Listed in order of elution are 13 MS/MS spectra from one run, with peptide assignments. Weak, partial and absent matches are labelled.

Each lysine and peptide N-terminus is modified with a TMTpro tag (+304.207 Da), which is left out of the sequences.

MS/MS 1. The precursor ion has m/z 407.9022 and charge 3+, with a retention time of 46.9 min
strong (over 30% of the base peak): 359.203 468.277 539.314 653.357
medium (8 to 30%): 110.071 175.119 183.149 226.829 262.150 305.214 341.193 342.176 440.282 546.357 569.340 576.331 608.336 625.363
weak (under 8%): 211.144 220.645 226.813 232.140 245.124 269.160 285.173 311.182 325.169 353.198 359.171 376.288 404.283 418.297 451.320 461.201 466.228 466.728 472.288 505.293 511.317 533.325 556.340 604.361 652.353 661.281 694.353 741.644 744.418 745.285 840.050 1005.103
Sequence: YANPIPSR (99%)
Peak identities: 175.12 is y1, 183.15 is PI-28 internal, 211.14 is PI internal, 245.12 is y2-17, 262.15 is y2, 285.17 is y5^2+, 305.21 is whole tag, 341.19 is y3-18, 342.18 is y3-17, 359.20 is y3, 440.28 is a1, 468.28 is b1, 472.29 is y4, 511.32 is a2, 539.31 is b2, 569.34 is y5, 625.36 is a3, 653.36 is b3

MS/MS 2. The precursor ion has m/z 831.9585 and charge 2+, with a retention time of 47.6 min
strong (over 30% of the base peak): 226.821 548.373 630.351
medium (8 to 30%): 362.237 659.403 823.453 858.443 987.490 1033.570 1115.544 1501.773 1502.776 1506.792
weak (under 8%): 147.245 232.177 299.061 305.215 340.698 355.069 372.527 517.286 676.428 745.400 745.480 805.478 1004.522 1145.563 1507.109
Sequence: GPGNPMEQPK (99%)
Peak identities: 305.22 is whole tag, 362.24 is b1, 517.29 is y6^2+, 548.37 is y2, 630.35 is b4, 659.40 is y3-17, 676.43 is y3, 805.48 is y4, 823.45 is precursor-17^2+, 858.44 is b6, 987.49 is b7, 1033.57 is y6, 1115.54 is b8

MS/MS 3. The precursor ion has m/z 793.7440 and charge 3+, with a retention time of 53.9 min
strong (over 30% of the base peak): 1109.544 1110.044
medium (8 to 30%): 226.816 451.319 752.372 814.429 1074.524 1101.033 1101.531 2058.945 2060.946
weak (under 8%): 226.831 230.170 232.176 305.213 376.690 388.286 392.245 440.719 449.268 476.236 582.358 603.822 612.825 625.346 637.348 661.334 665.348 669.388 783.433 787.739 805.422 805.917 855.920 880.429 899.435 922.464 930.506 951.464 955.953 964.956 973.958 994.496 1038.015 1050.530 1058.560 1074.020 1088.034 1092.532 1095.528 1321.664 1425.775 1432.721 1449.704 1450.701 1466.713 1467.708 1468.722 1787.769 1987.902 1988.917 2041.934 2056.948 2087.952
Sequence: SGSTDQAVRDQFNSMK (99%)
Peak identities: 305.21 is whole tag, 392.25 is b1, 449.27 is b2, 451.32 is y1, 582.36 is y2, 603.82 is b9^2+, 637.35 is b4, 661.33 is b10^2+, 665.35 is y8^2+, 669.39 is y3, 752.37 is b5, 783.43 is y4, 787.74 is precursor-18^3+, 805.42 is y11-18^2+, 805.92 is y11-17^2+, 814.43 is y11^2+, 855.92 is b13^2+, 880.43 is b6, 899.44 is b14^2+, 922.46 is y13^2+, 930.51 is y5, 951.46 is b7, 955.95 is b15-18^2+, 964.96 is b15^2+, 994.50 is y15^2+, 1050.53 is b8, 1058.56 is y6, 1321.66 is b10

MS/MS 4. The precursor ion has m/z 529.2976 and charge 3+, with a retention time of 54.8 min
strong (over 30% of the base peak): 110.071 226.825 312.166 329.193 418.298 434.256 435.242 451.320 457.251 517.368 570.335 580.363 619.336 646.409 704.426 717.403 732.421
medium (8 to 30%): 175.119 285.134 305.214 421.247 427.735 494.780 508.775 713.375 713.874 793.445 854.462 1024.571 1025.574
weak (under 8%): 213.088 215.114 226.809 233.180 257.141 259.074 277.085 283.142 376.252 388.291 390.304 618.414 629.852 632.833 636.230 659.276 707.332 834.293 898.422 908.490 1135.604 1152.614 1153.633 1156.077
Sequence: EQGLHFIQPGR (99%)
Peak identities: 110.07 is immonium H, 175.12 is y1, 215.11 is y2-17, 257.14 is HF-28 internal, 283.14 is QPG internal, 285.13 is HF internal, 305.21 is whole tag, 312.17 is y3-17, 329.19 is y3, 427.74 is y7^2+, 434.26 is b1, 435.24 is b5^2+, 457.25 is y4, 508.78 is b6^2+, 570.34 is y5, 619.34 is b3, 704.43 is a4, 717.40 is y6, 732.42 is b4, 793.45 is precursor^2+, 854.46 is y7, 1024.57 is y9, 1135.60 is y10-17

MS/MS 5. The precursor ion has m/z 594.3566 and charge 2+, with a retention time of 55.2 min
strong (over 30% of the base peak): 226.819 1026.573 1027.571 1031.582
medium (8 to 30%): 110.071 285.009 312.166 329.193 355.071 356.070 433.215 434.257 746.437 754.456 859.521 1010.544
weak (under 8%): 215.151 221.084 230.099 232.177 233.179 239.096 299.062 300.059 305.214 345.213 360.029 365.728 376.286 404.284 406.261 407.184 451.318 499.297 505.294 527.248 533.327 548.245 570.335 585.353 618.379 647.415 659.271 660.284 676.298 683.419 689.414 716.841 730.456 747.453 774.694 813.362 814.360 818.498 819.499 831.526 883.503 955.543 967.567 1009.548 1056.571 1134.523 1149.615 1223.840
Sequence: EALAGLPGR (99%)
Peak identities: 305.21 is whole tag, 312.17 is y3-17, 329.19 is y3, 406.26 is a1, 434.26 is b1, 499.30 is y5, 505.29 is b2, 570.34 is y6, 585.35 is precursor-18^2+, 618.38 is b3, 683.42 is y7, 689.41 is b4, 746.44 is b5, 754.46 is y8, 831.53 is a6, 859.52 is b6
Likely also present: VELTAFHQDGSNR, charge 3, m/z 593.31; its peaks: 433.22 is y4, 533.33 is b2, 548.25 is y5, 676.30 is y6, 747.45 is b4, 813.36 is y7, 818.50 is b5

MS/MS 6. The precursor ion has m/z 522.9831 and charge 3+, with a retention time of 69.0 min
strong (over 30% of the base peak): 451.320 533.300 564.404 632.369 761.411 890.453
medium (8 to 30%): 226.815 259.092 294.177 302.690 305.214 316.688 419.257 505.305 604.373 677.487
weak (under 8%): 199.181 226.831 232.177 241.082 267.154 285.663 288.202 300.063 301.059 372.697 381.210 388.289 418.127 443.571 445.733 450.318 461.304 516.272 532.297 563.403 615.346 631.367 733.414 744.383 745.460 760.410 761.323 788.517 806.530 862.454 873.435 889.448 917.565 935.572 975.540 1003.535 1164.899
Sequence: NNVEELLK (75%); or NNVEELIK (25%)
The sequence fits with Ile and with Leu.
Peak identities (top candidate): 241.08 is EE-18 internal, 259.09 is EE internal, 305.21 is whole tag, 419.26 is b1, 451.32 is y1, 505.31 is a2, 516.27 is b2-17, 533.30 is b2, 564.40 is y2, 604.37 is a3, 615.35 is b3-17, 632.37 is b3, 677.49 is y3, 733.41 is a4, 744.38 is b4-17, 761.41 is b4, 788.52 is y4-18, 806.53 is y4, 862.45 is a5, 873.44 is b5-17, 890.45 is b5, 917.57 is y5-18, 935.57 is y5, 975.54 is a6, 1003.54 is b6

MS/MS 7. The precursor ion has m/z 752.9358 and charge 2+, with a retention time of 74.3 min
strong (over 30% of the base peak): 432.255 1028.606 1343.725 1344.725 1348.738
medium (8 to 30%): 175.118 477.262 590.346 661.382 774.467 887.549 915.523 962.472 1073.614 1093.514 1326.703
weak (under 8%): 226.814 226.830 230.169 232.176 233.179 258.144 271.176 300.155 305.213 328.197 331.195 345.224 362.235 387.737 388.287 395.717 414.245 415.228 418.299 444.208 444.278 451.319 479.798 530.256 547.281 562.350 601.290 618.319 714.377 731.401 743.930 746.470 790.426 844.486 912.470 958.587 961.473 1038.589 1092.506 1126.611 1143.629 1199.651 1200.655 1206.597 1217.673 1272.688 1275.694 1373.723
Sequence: GDIAILADSGIR (99%)
Peak identities: 175.12 is y1, 258.14 is SGI internal, 271.18 is y2-17, 300.16 is DIA internal, 305.21 is whole tag, 328.20 is y3-17, 345.22 is y3, 362.24 is b1, 414.25 is y4-18, 415.23 is y4-17, 432.26 is y4, 477.26 is b2, 530.26 is y5-17, 547.28 is y5, 562.35 is a3, 590.35 is b3, 601.29 is y6-17, 618.32 is y6, 661.38 is b4, 714.38 is y7-17, 731.40 is y7, 743.93 is precursor-18^2+, 746.47 is a5, 774.47 is b5, 844.49 is y8, 887.55 is b6, 915.52 is y9, 958.59 is b7, 1028.61 is y10, 1073.61 is b8, 1126.61 is y11-17, 1143.63 is y11, 1199.65 is b10-18, 1217.67 is b10

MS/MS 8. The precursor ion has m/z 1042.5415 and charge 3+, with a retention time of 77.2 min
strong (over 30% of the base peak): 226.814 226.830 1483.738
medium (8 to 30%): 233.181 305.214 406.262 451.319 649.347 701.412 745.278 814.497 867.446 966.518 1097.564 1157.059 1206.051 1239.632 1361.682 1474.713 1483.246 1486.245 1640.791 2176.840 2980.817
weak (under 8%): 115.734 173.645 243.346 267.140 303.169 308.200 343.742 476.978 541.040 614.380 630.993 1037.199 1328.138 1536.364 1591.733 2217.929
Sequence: TGADFAVMSGGGIRDSIEAGDISYK (90%)
Peak identities: 305.21 is whole tag, 406.26 is b1, 451.32 is y1, 614.38 is y2, 649.35 is b4, 701.41 is y3, 814.50 is y4, 867.45 is b6, 966.52 is b7, 1097.56 is b8

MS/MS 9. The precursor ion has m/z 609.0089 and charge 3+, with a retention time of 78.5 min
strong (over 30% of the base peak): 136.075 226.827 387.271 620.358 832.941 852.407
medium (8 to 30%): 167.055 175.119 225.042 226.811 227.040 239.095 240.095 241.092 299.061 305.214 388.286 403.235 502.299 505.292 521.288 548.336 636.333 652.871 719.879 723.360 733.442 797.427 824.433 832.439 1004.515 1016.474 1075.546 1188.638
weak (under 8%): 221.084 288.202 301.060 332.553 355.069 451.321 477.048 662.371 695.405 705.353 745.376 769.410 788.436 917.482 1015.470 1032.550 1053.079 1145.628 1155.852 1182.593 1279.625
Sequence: SEVLASEFRDVLR (99%)
Peak identities: 175.12 is y1, 288.20 is y2, 305.21 is whole tag, 387.27 is y3, 403.24 is y6^2+, 502.30 is y4, 521.29 is b2, 620.36 is b3, 652.87 is y11^2+, 662.37 is b9^2+, 719.88 is b10^2+, 733.44 is b4, 769.41 is b11^2+, 788.44 is y6-17, 917.48 is y7-17, 1004.52 is y8-17, 1075.55 is y9-17, 1188.64 is y10-17

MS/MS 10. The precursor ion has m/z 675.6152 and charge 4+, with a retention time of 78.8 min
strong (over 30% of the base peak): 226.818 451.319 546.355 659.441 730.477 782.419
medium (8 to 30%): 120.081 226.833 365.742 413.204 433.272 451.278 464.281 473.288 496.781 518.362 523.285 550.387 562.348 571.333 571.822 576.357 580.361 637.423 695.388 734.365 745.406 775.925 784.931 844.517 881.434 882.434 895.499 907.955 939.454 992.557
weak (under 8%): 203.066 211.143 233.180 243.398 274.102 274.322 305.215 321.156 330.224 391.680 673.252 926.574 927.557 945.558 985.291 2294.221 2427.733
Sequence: QIIANTVDFGASDAPLSDEK (99%)
Peak identities: 120.08 is immonium F, 203.07 is SD internal, 211.14 is PL internal, 274.10 is ASD internal, 305.22 is whole tag, 413.20 is PLSD internal, 433.27 is b1, 451.32 is y1, 496.78 is y6^2+, 518.36 is a2, 546.36 is b2, 562.35 is y2-18, 580.36 is y2, 659.44 is b3, 695.39 is y3, 730.48 is b4, 782.42 is y4, 844.52 is b5, 895.50 is y5, 927.56 is b6-18, 945.56 is b6, 992.56 is y6

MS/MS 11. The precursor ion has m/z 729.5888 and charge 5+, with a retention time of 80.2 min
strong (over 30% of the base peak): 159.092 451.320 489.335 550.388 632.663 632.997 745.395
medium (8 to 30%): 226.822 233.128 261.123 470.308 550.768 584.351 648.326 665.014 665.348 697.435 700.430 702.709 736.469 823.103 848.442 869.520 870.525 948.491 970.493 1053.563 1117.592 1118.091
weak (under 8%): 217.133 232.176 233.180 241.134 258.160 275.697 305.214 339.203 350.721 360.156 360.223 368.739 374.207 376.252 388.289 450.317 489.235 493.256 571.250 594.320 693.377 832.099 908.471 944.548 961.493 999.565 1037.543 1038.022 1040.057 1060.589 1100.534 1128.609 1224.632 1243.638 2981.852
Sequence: NNDTVHDFTKDPIQPYIDGEWVK (99%)
Peak identities: 159.09 is immonium W, 233.13 is PY-28 internal, 261.12 is PY internal, 275.70 is y2^2+, 305.21 is whole tag, 339.20 is PIQ internal, 360.22 is y3-17^2+, 368.74 is y3^2+, 374.21 is PYI internal, 451.32 is y1, 489.24 is PYID internal, 493.26 is b6^2+, 550.39 is y2, 550.77 is b7^2+, 594.32 is b10^3+, 632.66 is b11^3+, 633.00 is b11^3+ isotope, 648.33 is b3, 665.01 is b12^3+, 665.35 is b12^3+ isotope, 702.71 is b13^3+, 736.47 is y3, 745.40 is b14^3+, 832.10 is b16^3+, 848.44 is b5, 948.49 is b11^2+, 1053.56 is b13^2+, 1100.53 is b7, 1117.59 is b14^2+, 1118.09 is b14^2+ isotope

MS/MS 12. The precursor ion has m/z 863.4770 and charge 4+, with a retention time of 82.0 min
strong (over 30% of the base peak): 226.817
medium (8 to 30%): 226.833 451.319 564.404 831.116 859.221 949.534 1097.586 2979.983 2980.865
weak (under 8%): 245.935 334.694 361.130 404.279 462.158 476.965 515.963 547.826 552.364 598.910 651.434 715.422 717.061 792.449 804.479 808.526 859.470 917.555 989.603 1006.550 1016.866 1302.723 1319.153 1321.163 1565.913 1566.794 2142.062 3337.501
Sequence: VLESAIANAEHNDGADIDDLKVTK (90%)
Peak identities: 404.28 is b1, 451.32 is y1, 552.36 is y2, 598.91 is y5^2+, 651.43 is y3, 715.42 is b4-18, 717.06 is y14^3+, 804.48 is b5, 859.22 is precursor-17^4+, 859.47 is precursor-17^4+ isotope, 917.56 is b6, 949.53 is y12^2+, 1006.55 is y13^2+, 1302.72 is b10

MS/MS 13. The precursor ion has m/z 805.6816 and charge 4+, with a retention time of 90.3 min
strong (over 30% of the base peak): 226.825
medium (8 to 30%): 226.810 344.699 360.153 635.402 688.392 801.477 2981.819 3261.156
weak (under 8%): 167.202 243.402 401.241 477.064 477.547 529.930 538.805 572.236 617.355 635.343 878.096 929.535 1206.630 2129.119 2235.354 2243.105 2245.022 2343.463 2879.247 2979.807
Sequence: SPAGAIQFEAVDAPEIIPDPFDPSK (90%)
Peak identities: 360.15 is DPF internal, 572.24 is PDPFD internal, 617.36 is b4, 635.40 is y3, 688.39 is b5, 801.48 is b6, 929.54 is b7, 1206.63 is y8

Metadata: Protein cleavage by trypsin. MS/MS acquired on Orbitrap Fusion Lumos.